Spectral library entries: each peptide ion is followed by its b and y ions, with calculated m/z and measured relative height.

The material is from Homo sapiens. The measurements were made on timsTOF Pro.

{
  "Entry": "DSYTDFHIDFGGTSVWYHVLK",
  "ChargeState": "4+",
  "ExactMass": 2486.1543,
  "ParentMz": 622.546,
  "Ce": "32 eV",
  "peakList": {"359.265": [669, "y(3)"], "423.237": [610, "y(6)++"], "467.177": [550, "b(4)"], "496.324": [449, "y(4)"], "659.388": [999, "y(5)"], "845.467": [356, "y(6)"], "944.535": [474, "y(7)"], "996.426": [559, "b(17)++"], "1031.567": [533, "y(8)"], "1061.523": [415, "y(18)++"], "1241.511": [356, "b(10)"]}
}

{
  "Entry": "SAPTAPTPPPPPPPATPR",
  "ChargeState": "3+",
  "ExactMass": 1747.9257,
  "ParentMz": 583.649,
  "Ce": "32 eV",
  "peakList": {"319.685": [999, "y(6)++"], "357.177": [312, "b(4)"], "416.737": [680, "y(8)++"], "428.214": [446, "b(5)"], "444.257": [255, "y(4)"], "465.264": [779, "y(9)++"], "513.790": [659, "y(10)++"], "525.267": [446, "b(6)"], "541.309": [524, "y(5)"], "562.317": [503, "y(11)++"], "626.314": [496, "b(7)"], "638.362": [708, "y(6)"], "735.415": [510, "y(7)"], "832.468": [623, "y(8)"], "929.520": [390, "y(9)"], "1026.573": [156, "y(10)"]}
}

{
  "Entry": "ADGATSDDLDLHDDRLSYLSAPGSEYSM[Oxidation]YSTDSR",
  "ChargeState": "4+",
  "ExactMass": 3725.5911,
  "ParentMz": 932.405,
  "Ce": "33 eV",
  "peakList": {"262.151": [318, "y(2)"], "416.178": [399, "b(5)"], "438.182": [851, "y(7)++"], "478.226": [551, "y(4)"], "481.698": [542, "y(8)++"], "563.229": [560, "y(9)++"], "565.258": [721, "y(5)"], "618.237": [287, "b(7)"], "728.321": [999, "y(6)"], "748.304": [659, "y(13)++"], "783.822": [233, "y(14)++"], "875.356": [484, "y(7)"], "899.398": [358, "b(17)++"], "961.375": [90, "b(10)"], "962.388": [654, "y(8)"], "965.412": [255, "y(17)++"], "1037.472": [314, "b(19)++"], "1080.988": [430, "b(20)++"], "1116.506": [493, "b(21)++"], "1125.452": [170, "y(9)"], "1237.059": [327, "b(24)++"], "1301.581": [305, "b(25)++"], "1383.112": [229, "b(26)++"], "1383.619": [193, "y(24)++"], "1398.548": [233, "y(12)"], "1495.601": [224, "y(13)"], "1500.146": [408, "b(28)++"]}
}

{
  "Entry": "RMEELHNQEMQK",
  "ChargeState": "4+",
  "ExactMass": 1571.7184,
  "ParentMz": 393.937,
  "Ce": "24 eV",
  "peakList": {"398.692": [975, "b(6)++"], "406.212": [666, "y(3)"], "417.191": [398, "b(3)"], "519.743": [975, "b(8)++"], "535.254": [999, "y(4)"], "546.234": [772, "b(4)"], "584.264": [455, "b(9)++"], "659.318": [715, "b(5)"], "777.356": [779, "y(6)"], "796.377": [390, "b(6)"], "910.420": [187, "b(7)"]}
}

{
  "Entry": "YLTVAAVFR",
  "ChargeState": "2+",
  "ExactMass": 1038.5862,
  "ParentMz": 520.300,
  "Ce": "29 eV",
  "peakList": {"277.155": [420, "b(2)"], "322.187": [416, "y(2)"], "477.271": [151, "b(4)"], "492.293": [200, "y(4)"], "563.330": [510, "y(5)"], "662.398": [477, "y(6)"], "763.446": [999, "y(7)"], "876.530": [290, "y(8)"]}
}

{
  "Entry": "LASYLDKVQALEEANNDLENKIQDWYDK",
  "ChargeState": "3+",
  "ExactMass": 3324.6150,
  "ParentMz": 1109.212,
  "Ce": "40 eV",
  "peakList": {"272.160": [559, "b(3)"], "425.203": [457, "y(3)"], "548.308": [796, "b(5)"], "605.299": [372, "y(9)++"], "611.282": [483, "y(4)"], "663.335": [398, "b(6)"], "726.309": [542, "y(5)"], "783.875": [999, "y(12)++"], "791.430": [474, "b(7)"], "823.425": [415, "b(15)++"], "854.368": [262, "y(6)"], "890.498": [415, "b(8)"], "933.437": [652, "y(15)++"], "967.452": [186, "y(7)"], "1018.557": [339, "b(9)"], "1089.594": [872, "b(10)"], "1095.547": [576, "y(8)"], "1116.045": [457, "b(20)++"], "1154.540": [517, "y(19)++"], "1218.569": [982, "y(20)++"], "1389.664": [694, "y(23)++"]}
}

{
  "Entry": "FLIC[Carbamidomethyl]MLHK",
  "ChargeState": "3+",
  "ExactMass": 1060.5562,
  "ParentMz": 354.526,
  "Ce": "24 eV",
  "peakList": {"284.172": [624, "y(2)"], "344.667": [999, "y(5)++"], "528.296": [241, "y(4)"], "688.327": [392, "y(5)"], "801.411": [535, "y(6)"]}
}

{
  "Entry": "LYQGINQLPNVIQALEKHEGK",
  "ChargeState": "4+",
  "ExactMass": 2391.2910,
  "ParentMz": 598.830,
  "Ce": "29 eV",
  "peakList": {"333.177": [351, "y(3)"], "405.213": [407, "b(3)"], "462.235": [455, "b(4)"], "470.236": [593, "y(4)"], "575.319": [324, "b(5)"], "598.331": [544, "y(5)"], "626.356": [579, "y(11)++"], "683.378": [620, "y(12)++"], "689.362": [523, "b(6)"], "727.373": [317, "y(6)"], "731.904": [999, "y(13)++"], "788.446": [310, "y(14)++"], "817.420": [131, "b(7)"], "840.457": [792, "y(7)"], "911.495": [462, "y(8)"], "930.504": [517, "b(8)"], "1039.553": [434, "y(9)"], "1152.637": [434, "y(10)"]}
}

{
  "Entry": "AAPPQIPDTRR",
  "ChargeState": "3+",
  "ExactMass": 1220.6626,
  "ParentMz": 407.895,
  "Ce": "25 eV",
  "peakList": {"274.151": [871, "y(4)++"], "322.677": [251, "y(5)++"], "331.220": [480, "y(2)"], "432.268": [541, "y(3)"], "465.246": [334, "b(5)"], "491.775": [999, "y(8)++"], "540.301": [238, "y(9)++"], "644.347": [405, "y(5)"], "757.432": [202, "y(6)"], "885.490": [167, "y(7)"], "982.543": [295, "y(8)"]}
}

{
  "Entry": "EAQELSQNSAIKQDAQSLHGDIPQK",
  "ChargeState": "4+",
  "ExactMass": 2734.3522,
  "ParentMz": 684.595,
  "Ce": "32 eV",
  "peakList": {"329.146": [706, "b(3)"], "329.182": [464, "y(6)++"], "372.224": [999, "y(3)"], "397.711": [835, "y(7)++"], "454.253": [699, "y(8)++"], "458.188": [913, "b(4)"], "485.308": [535, "y(4)"], "497.769": [771, "y(9)++"], "571.272": [464, "b(5)"], "597.317": [814, "y(11)++"], "600.335": [271, "y(5)"], "657.357": [392, "y(6)"], "718.860": [464, "y(13)++"], "794.416": [214, "y(7)"], "807.392": [357, "b(15)++"], "839.450": [485, "y(15)++"], "874.968": [564, "y(16)++"], "907.500": [500, "y(8)"], "918.484": [407, "y(17)++"], "1083.051": [542, "y(20)++"], "1193.627": [271, "y(11)"], "1308.654": [720, "y(12)"]}
}